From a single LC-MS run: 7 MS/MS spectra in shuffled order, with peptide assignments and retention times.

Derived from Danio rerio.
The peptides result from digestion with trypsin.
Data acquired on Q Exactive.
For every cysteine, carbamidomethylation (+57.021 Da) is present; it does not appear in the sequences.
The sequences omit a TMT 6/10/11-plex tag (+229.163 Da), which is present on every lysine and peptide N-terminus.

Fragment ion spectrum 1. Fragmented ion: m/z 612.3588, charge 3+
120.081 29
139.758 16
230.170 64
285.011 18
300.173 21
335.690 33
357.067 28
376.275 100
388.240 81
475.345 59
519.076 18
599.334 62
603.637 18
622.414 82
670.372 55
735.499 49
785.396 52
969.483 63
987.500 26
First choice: ASPNADTTILFVK, probability 0.99
Fragment ions:
376.275  y1
475.345  y2
622.414  y3
735.499  y4
388.240  b2
599.334  b4
670.372  b5
785.396  b6
987.500  b8
969.483  b8-H2O
120.081  imm. F
230.170  tag ion
Elution time: 62.2 minutes

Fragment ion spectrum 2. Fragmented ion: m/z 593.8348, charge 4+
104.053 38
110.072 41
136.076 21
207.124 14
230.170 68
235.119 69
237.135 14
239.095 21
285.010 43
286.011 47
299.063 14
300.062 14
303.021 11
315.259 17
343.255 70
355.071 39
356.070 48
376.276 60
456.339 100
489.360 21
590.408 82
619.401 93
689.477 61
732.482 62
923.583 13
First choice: ILYLMDEINDPHVTIK, probability 0.99
Fragment ions:
376.276  y1
489.360  y2
590.408  y3
689.477  y4
923.583  y6
343.255  b1
456.339  b2
619.401  b3
732.482  b4
315.259  a1
207.124  int. PH-CO
235.119  int. PH
237.135  int. HV
104.053  imm. M
110.072  imm. H
136.076  imm. Y
230.170  tag ion
Elution time: 110.2 minutes

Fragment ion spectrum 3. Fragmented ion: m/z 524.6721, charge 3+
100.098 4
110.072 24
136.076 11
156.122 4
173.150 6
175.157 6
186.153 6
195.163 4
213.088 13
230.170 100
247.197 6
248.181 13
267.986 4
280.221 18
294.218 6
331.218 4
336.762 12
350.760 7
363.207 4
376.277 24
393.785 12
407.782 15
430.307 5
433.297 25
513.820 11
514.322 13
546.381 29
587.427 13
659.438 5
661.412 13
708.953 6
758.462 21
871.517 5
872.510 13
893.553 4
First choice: KINPSPTK, probability 0.99
Fragment ions:
376.277  y1
661.412  y4
758.462  y5
872.510  y6
587.427  b1
294.218  b1++
350.760  b2++
407.782  b3++
230.170  tag ion
Elution time: 22.3 minutes

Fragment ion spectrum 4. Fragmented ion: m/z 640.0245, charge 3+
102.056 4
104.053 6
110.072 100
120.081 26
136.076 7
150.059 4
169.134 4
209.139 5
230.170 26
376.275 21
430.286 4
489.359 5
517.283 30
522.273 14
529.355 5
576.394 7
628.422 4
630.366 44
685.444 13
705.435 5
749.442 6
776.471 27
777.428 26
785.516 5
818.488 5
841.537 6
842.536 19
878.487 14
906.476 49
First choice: GTELFEHVAESLK, probability 0.99
Fragment ions:
376.275  y1
489.359  y2
576.394  y3
705.435  y4
776.471  y5
517.283  b3
630.366  b4
777.428  b5
906.476  b6
522.273  b7++
749.442  a5
878.487  a6
102.056  imm. E
110.072  imm. H
120.081  imm. F
230.170  tag ion
Elution time: 80.9 minutes

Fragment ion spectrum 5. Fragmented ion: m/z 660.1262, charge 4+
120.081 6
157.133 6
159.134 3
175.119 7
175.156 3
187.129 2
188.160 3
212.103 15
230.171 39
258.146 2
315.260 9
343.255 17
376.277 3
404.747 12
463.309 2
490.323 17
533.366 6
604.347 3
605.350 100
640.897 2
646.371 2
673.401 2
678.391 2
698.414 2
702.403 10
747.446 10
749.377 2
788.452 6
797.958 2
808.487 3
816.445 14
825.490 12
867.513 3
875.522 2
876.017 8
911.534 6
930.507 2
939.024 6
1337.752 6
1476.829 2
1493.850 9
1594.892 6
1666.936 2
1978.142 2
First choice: LFDPNATGVVNKDEFKR, probability 0.99
Fragment ions:
175.119  y1
808.487  y4
404.747  y4++
640.897  y6++
747.446  y8++
825.490  y10++
876.017  y11++
911.534  y12++
678.391  y14+++
343.255  b1
490.323  b2
605.350  b3
702.403  b4
816.445  b5
315.260  a1
788.452  a5
212.103  int. PN
258.146  int. TGV
120.081  imm. F
230.171  tag ion
Elution time: 49.7 minutes

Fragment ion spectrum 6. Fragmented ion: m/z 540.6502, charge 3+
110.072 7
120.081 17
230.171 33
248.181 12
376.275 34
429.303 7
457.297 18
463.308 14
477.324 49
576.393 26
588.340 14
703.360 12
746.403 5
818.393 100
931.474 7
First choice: GGIMDDLIVTK, probability 0.99
Fragment ions:
376.275  y1
477.324  y2
576.393  y3
457.297  b3
588.340  b4
703.360  b5
818.393  b6
931.474  b7
429.303  a3
230.171  tag ion
Elution time: 72.7 minutes

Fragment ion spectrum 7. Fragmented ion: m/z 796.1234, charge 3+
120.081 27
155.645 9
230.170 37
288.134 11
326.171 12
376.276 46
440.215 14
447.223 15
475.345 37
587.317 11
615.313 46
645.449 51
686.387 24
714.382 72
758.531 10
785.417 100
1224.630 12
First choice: GCPAVAPIDNVFGTLGLVK, probability 0.99
Fragment ions:
376.276  y1
475.345  y2
645.449  y4
758.531  y5
447.223  b2
615.313  b4
714.382  b5
785.417  b6
1224.630  b10
587.317  a4
686.387  a5
326.171  int. PID
440.215  int. PIDN
120.081  imm. F
230.170  tag ion
Elution time: 116.7 minutes